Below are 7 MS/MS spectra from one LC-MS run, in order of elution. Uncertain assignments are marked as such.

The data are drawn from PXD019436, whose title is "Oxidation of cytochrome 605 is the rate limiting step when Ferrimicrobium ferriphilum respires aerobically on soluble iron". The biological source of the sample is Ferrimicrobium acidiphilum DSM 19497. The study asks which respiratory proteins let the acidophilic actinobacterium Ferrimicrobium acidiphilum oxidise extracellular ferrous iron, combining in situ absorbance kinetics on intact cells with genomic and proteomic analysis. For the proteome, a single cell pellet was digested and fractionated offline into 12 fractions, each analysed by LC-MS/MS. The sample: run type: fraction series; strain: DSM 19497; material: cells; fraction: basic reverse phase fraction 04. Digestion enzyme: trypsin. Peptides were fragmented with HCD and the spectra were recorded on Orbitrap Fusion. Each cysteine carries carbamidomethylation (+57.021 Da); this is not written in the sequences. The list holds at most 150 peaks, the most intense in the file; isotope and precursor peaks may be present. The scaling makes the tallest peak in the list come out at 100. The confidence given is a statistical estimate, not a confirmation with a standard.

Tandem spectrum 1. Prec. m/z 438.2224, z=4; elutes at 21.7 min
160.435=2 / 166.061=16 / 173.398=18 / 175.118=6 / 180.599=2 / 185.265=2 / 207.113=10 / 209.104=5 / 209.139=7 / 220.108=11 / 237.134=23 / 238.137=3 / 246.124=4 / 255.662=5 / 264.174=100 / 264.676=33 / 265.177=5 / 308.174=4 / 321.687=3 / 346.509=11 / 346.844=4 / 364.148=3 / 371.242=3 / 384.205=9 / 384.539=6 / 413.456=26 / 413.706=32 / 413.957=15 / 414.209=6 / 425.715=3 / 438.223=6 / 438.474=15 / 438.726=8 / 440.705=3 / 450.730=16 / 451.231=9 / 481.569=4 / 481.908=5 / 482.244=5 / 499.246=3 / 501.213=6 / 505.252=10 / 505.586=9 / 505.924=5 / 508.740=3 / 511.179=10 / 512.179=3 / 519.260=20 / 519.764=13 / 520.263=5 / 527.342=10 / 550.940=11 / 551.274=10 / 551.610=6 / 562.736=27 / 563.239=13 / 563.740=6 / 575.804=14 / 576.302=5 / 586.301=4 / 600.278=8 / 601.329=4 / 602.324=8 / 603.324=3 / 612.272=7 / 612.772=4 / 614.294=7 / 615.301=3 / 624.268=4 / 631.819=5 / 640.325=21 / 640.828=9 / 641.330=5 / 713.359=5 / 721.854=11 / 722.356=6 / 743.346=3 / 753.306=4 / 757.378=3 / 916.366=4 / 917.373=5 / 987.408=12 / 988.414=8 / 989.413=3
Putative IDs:
#1 VHAYEIHEEDPVRR 99%
Taxon: Ferrimicrobium acidiphilum
Marked peaks:
* 175.12 = y1
* 209.10 = internal-HA
* 209.14 = a2
* 237.13 = b2
* 238.14 = b2 M+1
* 255.66 = y4-17(2+)
* 264.17 = y4(2+)
* 264.68 = y4(2+) M+1
* 265.18 = y4(2+) M+2
* 308.17 = b3
* 321.69 = y5(2+)
* 346.51 = y8(3+)
* 346.84 = y8(3+) M+1
* 364.15 = internal-AYE
* 384.21 = y9(3+)
* 384.54 = y9(3+) M+1
* 413.46 = y13(4+)
* 413.71 = y13(4+) M+1
* 413.96 = y13(4+) M+2
* 414.21 = y13(4+) M+3
* 425.72 = b7(2+)
* 438.22 = p(4+)
* 450.73 = y7(2+)
* 451.23 = y7(2+) M+1
* 481.57 = y11(3+)
* 481.91 = y11(3+) M+1
* 482.24 = y11(3+) M+2
* 501.21 = internal-HAYE
* 505.25 = y12(3+)
* 505.59 = y12(3+) M+1
* 505.92 = y12(3+) M+2
* 511.18 = internal-HEED
* 512.18 = internal-HEED M+1
* 519.26 = y8(2+)
* 519.76 = y8(2+) M+1
* 520.26 = y8(2+) M+2
* 527.34 = y4
* 550.94 = y13(3+)
* 551.27 = y13(3+) M+1
* 551.61 = y13(3+) M+2
* 575.80 = y9(2+)
* 576.30 = y9(2+) M+1
* 600.28 = b5
* 612.27 = b10(2+)
* 612.77 = b10(2+) M+1
* 631.82 = y10-17(2+)
* 640.33 = y10(2+)
* 640.83 = y10(2+) M+1
* 641.33 = y10(2+) M+2
* 713.36 = b6
* 721.85 = y11(2+)
* 722.36 = y11(2+) M+1
* 757.38 = y12(2+)

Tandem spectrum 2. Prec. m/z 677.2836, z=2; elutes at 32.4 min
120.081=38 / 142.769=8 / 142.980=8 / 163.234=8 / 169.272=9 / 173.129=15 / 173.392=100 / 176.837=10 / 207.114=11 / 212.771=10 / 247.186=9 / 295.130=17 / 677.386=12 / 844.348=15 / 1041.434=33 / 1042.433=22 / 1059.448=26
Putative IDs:
#1 SIEDHFDQSFE 60%
#2 other 40%
Marked peaks:
* 120.08 = imm. F
* 173.13 = a2
* 295.13 = y2
* 844.35 = b7
* 1041.43 = b9-18
* 1042.43 = b9-18 M+1
* 1059.45 = b9

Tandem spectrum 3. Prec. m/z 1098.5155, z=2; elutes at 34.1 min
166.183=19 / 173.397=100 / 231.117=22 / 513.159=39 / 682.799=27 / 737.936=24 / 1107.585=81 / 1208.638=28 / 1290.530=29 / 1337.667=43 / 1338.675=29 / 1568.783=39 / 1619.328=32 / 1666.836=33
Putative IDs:
#1 DNDGGAVMVETPEGPQPVEVR 60%
#2 other 40%
Marked peaks:
* 231.12 = internal-VM
* 513.16 = b6-17
* 1107.59 = y10
* 1208.64 = y11
* 1337.67 = y12
* 1338.68 = y12 M+1
* 1666.84 = y15

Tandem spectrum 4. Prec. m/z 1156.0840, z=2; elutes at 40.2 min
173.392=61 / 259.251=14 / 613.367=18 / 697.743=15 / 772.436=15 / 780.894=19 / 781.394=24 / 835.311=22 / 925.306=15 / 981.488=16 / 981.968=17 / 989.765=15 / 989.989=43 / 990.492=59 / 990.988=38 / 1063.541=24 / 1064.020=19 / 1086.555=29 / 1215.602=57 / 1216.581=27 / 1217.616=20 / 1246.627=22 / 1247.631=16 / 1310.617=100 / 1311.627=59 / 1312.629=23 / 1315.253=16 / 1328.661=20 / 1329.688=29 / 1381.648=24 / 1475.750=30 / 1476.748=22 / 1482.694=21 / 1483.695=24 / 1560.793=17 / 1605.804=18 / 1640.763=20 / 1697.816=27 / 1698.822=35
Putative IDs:
#1 ALFPLAGSATAPFNSQNTM(ox)LSR with an M+1 precursor 85%
#2 other 15%
Taxon: Ferrimicrobium acidiphilum
Marked peaks:
* 613.37 = b6
* 981.49 = y19-17(2+)
* 989.99 = y19(2+)
* 990.49 = y19(2+) M+1
* 990.99 = y19(2+) M+2
* 1063.54 = y20(2+)
* 1310.62 = y11
* 1311.63 = y11 M+1
* 1312.63 = y11 M+2
* 1381.65 = y12
* 1482.69 = y13
* 1483.70 = y13 M+1
* 1640.76 = y15
* 1697.82 = y16
* 1698.82 = y16 M+1

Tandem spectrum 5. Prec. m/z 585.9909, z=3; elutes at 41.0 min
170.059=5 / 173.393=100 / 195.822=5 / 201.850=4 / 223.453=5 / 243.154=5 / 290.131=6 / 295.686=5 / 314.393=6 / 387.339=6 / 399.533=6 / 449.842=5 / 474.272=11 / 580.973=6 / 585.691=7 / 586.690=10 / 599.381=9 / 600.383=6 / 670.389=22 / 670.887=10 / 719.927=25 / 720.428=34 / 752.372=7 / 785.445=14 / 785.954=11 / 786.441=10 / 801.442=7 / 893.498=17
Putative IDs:
#1 WMVLIDAVAQ(deam)SPIRR 50%
#2 other 50%
Marked peaks:
* 290.13 = a2
* 670.39 = y12(2+)
* 670.89 = y12(2+) M+1
* 719.93 = y13(2+)
* 720.43 = y13(2+) M+1
* 785.45 = y14(2+)

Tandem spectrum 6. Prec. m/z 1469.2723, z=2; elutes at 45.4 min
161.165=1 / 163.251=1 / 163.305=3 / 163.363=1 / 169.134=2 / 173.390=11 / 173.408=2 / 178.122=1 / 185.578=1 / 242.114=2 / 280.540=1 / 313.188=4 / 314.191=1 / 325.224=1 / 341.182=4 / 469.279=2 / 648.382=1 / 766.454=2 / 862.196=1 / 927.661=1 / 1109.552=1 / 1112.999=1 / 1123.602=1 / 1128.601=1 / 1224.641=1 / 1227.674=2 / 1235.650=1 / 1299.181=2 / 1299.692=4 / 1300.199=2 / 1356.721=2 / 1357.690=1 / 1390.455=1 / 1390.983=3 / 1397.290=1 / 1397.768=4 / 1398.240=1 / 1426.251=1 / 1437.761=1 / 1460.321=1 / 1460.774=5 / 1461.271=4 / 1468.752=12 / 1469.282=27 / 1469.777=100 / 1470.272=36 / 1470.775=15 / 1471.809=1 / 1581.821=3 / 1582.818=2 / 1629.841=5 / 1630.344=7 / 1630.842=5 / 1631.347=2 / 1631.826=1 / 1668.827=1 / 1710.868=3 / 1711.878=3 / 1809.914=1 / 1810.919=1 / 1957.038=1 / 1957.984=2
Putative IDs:
#1 SGPVKPSLSQFVELPFTSTSAEFNVLR 90%
Taxon: Ferrimicrobium acidiphilum
Marked peaks:
* 242.11 = b3
* 313.19 = a4
* 314.19 = a4 M+1
* 325.22 = internal-PVK
* 341.18 = b4
* 469.28 = b5
* 648.38 = y5
* 766.45 = b8
* 1128.60 = b11
* 1224.64 = y11
* 1227.67 = b12
* 1299.18 = y23(2+)
* 1299.69 = y23(2+) M+1
* 1300.20 = y23(2+) M+2
* 1356.72 = b13
* 1460.77 = p-17(2+)
* 1461.27 = p-17(2+) M+1
* 1581.82 = y14
* 1582.82 = y14 M+1
* 1710.87 = y15
* 1711.88 = y15 M+1
* 1809.91 = y16
* 1810.92 = y16 M+1
* 1957.04 = y17

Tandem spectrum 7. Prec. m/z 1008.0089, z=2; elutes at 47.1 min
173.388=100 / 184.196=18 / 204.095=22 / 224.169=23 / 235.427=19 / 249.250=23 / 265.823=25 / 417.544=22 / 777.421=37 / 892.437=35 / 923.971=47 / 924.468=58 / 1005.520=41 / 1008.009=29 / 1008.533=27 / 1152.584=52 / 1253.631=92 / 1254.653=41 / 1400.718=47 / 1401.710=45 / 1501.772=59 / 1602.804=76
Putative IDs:
#1 PAPFTTFTFLDATTELSR 99%
Taxon: Ferrimicrobium acidiphilum
Marked peaks:
* 777.42 = y7
* 892.44 = y8
* 923.97 = y16(2+)
* 924.47 = y16(2+) M+1
* 1005.52 = y9
* 1008.01 = p(2+)
* 1152.58 = y10
* 1253.63 = y11
* 1400.72 = y12
* 1401.71 = y12 M+1
* 1501.77 = y13
* 1602.80 = y14